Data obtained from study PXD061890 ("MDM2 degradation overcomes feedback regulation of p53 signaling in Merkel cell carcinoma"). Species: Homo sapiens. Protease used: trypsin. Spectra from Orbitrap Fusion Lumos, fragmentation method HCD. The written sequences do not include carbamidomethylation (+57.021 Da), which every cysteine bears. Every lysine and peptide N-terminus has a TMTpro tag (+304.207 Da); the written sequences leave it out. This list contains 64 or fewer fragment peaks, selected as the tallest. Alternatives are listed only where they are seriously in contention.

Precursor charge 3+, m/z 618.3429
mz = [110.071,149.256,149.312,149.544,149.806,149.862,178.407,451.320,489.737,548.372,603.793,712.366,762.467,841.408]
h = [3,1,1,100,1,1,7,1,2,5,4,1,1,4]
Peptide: EFMEHIDVPK 0.99
Modified residues: only the fixed ones; Formula: C72[13C]14H135N15[15N]4O23S; Theoretical neutral mass: 1852.0050 Da; Backbone bonds with an ion: 7 of 9; From protein: M-phase phosphoprotein 9 (MPHOSPH9, Q99550)
Peak assignments: imm(H) (110.071) | y1 (451.320) | b5^2 (489.737) | y2 (548.372) | b7^2 (603.793) | b3 (712.366) | y4 (762.467) | b4 (841.408)